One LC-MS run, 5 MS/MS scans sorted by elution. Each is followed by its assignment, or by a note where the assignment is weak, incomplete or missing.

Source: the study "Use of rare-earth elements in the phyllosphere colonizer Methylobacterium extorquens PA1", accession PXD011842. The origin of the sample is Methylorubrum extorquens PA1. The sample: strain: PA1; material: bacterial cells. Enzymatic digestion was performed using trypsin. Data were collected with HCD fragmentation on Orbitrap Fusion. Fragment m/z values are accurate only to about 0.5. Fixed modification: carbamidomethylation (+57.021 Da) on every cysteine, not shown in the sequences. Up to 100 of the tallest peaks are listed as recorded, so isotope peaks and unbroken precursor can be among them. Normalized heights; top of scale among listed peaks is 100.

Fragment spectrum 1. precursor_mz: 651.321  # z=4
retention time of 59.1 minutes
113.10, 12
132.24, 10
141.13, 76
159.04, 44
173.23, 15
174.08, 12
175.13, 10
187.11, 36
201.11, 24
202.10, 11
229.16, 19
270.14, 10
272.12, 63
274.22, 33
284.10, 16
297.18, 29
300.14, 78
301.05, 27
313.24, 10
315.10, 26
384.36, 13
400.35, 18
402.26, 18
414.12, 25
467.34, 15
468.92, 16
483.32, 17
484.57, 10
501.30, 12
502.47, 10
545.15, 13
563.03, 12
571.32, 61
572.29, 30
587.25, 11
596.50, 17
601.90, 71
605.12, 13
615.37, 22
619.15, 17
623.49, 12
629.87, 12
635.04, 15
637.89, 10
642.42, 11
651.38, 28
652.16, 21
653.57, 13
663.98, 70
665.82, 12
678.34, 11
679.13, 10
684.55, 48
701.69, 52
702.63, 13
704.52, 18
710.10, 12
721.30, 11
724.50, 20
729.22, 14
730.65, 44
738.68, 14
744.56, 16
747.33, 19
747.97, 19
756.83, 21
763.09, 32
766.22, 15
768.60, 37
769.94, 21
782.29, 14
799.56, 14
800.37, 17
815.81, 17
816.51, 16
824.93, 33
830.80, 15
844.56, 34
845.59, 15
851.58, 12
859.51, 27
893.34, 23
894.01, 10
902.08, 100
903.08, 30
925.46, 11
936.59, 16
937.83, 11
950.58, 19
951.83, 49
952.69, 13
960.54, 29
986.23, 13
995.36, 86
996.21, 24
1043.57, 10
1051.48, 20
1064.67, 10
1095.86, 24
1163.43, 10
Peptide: IWNSLSVN(+0.98)GHSDQVQHDLPAEVR (highly likely); IWNSLSVNGHSDQ(+0.98)VQHDLPAEVR (less likely)
Too few site-determining ions to place the modification firmly.
Backbone bonds with an ion: 14 of 22
Source protein: Regulatory protein PhyR (phyR, A0A1S1P885)
Position in protein: 63-85
Organism: Methylorubrum extorquens
Peak annotations for the leading candidate: 274.22 y2 | 571.32 y5 | 684.55 y6 | 799.56 y7 | 936.59 y8 | 1064.67 y9 | 747.33 y13++ | 844.56 y15++ | 902.08 y16++ | 601.90 y16+++ | 951.83 y17++ | 995.36 y18++ | 663.98 y18+++ | 1051.48 y19++ | 701.69 y19+++ | 730.65 y20+++ | 768.60 y21+++ | 300.14 b2 | 414.12 b3 | 501.30 b4 | 800.37 b7 | 769.94 b14++ | 483.32 b4-H2O | 272.12 a2 | 159.04 imm. W | 572.29 y5 isotope

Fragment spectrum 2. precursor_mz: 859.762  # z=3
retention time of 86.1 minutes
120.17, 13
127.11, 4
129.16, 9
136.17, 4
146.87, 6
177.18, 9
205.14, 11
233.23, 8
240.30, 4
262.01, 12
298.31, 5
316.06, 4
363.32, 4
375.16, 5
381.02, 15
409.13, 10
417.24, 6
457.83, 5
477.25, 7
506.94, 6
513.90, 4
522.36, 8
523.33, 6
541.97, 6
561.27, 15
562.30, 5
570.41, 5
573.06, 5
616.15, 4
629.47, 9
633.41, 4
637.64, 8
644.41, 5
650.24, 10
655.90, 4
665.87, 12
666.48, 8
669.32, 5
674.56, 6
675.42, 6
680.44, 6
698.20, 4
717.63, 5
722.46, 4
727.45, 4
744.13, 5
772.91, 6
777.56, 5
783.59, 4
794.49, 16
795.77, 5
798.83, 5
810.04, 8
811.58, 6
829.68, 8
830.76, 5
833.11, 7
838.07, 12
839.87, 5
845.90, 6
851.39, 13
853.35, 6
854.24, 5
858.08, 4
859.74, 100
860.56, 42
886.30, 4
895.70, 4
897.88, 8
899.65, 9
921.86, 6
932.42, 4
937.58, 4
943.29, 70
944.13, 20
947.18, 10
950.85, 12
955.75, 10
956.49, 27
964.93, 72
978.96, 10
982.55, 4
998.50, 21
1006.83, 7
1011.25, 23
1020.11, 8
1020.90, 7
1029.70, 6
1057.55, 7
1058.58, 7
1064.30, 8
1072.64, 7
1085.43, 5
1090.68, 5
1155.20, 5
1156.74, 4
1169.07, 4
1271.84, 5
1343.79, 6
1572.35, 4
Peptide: no peptide assigned

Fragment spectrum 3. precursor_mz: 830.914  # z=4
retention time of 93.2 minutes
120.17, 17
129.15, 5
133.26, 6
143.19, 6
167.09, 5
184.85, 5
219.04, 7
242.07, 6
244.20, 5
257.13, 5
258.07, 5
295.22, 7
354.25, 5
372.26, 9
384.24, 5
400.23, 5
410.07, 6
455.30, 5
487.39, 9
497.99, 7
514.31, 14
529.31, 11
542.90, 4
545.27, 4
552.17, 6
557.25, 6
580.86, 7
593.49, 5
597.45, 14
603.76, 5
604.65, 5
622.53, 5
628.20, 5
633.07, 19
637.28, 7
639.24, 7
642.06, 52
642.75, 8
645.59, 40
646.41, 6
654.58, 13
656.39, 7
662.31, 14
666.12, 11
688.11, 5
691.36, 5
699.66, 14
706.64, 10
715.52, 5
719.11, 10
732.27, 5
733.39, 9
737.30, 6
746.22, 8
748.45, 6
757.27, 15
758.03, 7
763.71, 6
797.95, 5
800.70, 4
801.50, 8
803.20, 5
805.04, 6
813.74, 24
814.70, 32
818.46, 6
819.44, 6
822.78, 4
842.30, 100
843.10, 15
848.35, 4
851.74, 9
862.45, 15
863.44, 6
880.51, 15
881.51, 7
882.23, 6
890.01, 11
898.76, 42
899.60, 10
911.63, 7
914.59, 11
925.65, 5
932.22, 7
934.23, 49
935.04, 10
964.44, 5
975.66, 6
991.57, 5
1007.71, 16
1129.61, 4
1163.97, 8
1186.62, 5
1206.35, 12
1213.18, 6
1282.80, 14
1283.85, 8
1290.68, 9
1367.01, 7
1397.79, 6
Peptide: MYIHTSFPN(+0.98)NTFALGLDDPGTILWQDKPK (about even); MYIHTSFPNN(+0.98)TFALGLDDPGTILWQDKPK (about even)
Too few site-determining ions to place the modification firmly.
Source protein: Methanol dehydrogenase, alpha subunit (mxaF, A0A1P8QPB7)
Position in protein: 92-120
Organism: Methylorubrum extorquens
Peak annotations for the leading candidate: 372.26 y3 | 487.39 y4 | 801.50 y6 | 914.59 y7 | 514.31 y8++ | 1282.80 y11 | 642.06 y11++ | 1397.79 y12 | 699.66 y12++ | 757.27 y13++ | 813.74 y14++ | 842.30 y15++ | 898.76 y16++ | 934.23 y17++ | 1007.71 y18++ | 814.70 y22+++ | 295.22 b2 | 545.27 b4 | 733.39 b6 | 880.51 b7 | 1206.35 b10 | 654.58 b11++ | 129.15 y1-H2O | 597.45 y5-H2O | 862.45 b7-H2O | 1290.68 b11-NH3 | 645.59 b11-H2O++ | 120.17 imm. F | 863.44 b7-H2O isotope | 881.51 b7 isotope | 1283.85 y11 isotope

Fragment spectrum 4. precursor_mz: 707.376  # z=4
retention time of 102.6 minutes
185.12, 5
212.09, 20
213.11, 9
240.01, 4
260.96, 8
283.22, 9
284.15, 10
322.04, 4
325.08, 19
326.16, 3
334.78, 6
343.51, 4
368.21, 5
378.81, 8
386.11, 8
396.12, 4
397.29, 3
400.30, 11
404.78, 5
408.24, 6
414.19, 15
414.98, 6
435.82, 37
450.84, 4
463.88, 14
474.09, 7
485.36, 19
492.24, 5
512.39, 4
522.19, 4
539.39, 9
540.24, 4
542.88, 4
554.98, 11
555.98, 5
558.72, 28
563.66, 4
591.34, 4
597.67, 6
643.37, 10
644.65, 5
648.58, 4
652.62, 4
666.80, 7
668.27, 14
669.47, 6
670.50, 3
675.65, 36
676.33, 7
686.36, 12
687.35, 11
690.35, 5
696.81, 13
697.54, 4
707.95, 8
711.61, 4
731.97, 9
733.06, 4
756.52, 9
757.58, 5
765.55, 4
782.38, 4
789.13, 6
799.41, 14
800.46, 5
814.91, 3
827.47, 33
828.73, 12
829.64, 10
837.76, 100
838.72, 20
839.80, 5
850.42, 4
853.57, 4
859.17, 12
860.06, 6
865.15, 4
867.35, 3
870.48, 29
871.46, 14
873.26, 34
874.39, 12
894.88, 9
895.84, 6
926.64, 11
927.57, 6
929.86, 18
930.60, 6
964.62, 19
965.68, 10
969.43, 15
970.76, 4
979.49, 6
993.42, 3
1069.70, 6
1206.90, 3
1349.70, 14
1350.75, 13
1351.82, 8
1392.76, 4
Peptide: none found

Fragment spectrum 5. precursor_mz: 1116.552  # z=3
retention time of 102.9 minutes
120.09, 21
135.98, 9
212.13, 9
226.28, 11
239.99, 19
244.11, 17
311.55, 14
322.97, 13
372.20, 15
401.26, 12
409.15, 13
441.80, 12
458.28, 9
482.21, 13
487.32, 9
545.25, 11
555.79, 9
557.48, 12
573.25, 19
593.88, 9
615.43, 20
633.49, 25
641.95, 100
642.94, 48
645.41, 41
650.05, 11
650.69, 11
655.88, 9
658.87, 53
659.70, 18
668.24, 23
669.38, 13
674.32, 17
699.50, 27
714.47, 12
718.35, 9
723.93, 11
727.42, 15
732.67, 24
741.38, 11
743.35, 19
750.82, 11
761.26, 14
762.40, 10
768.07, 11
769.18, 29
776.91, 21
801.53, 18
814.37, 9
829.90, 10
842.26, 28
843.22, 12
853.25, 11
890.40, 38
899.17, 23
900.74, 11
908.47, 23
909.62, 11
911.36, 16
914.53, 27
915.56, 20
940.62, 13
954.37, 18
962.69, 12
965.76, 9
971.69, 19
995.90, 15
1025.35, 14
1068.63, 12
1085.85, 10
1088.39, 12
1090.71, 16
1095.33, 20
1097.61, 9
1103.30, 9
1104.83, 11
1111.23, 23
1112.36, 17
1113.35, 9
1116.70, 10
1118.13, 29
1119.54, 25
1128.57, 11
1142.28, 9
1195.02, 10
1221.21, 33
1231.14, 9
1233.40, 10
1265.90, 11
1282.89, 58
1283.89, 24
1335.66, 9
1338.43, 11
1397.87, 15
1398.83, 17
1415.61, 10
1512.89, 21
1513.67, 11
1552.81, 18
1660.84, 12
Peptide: (+27.99)-MYIHTSFPNNTFALGLDDPGTILWQDKPK (highly likely)
Backbone bonds with an ion: 15 of 28
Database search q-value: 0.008
Source protein: Methanol dehydrogenase, alpha subunit (mxaF, A0A1P8QPB7)
Position in protein: 92-120
Organism: Methylorubrum extorquens
Peak annotations: 487.32 y4 | 615.43 y5 | 801.53 y6 | 401.26 y6++ | 914.53 y7 | 1128.57 y9 | 1282.89 y11 | 641.95 y11++ | 1397.87 y12 | 1512.89 y13 | 842.26 y15++ | 573.25 b4 | 674.32 b5 | 908.47 b7 | 1119.54 b9 | 741.38 b12++ | 776.91 b13++ | 743.35 b6-H2O | 890.40 b7-H2O | 658.87 b11-H2O++ | 244.11 y2 or y4++ | 372.20 y3 or b6-H2O++ | 1552.81 b13 or b27++ | 120.09 imm. F | 909.62 b7 isotope | 915.56 y7 isotope | 1283.89 y11 isotope